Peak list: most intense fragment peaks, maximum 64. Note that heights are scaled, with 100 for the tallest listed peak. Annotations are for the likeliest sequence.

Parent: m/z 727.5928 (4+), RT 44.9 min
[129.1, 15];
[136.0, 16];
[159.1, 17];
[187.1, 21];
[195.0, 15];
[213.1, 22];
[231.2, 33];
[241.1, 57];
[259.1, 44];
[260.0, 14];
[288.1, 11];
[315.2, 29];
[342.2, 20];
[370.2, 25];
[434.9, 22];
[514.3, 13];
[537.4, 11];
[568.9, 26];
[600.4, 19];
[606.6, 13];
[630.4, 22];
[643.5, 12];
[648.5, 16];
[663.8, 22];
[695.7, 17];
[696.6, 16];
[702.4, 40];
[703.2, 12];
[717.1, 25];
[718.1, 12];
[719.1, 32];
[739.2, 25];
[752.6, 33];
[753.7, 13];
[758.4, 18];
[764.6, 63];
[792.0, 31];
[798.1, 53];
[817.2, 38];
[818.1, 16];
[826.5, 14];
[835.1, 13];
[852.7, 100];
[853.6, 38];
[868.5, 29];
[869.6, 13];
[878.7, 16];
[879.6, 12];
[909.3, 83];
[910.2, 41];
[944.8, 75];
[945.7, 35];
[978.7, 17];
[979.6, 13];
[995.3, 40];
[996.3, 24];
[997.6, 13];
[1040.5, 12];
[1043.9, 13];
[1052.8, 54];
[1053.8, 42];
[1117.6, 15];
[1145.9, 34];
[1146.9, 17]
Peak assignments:
ion	m/z
y_17++	852.7
y_18++	909.3
y_19++	944.8
b_2-H2O	241.1
y_21++	1052.8
y_24+++ or b_15-H2O++	798.1
b_2	259.1
y_20++	995.3
y_21+++	702.4
y_16++	817.2
y_23++	1145.9
y_15++	752.6
a_2	231.2
y_3	315.2
y_9	868.5
y_17+++	568.9
y_14++	717.1
b_3-H2O	370.2
y_9++	434.9
y_13++	648.5
y_1-H2O	129.1
b_16-H2O++	826.5
y_18+++	606.6
y_9 M+1	869.6
y_6	514.3
y_7	643.5
Best hit: EEEETGEDTALAEAHGLKEPQEAGAPAK [99%]
Modified residues: none
Molecular formula: C121H191N33O50
Theoretical neutral mass: 2906.3418 Da
Precursor mass error: +0.1 ppm
Bonds covered: 15 of 27
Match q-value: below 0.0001
Species: Toxoplasma gondii

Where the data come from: The sample analysed here came from Toxoplasma gondii. Proteins were proteolysed with trypsin. Note that the instrument was Orbitrap Eclipse. Fragment masses are of low resolution, good to about 0.5 m/z.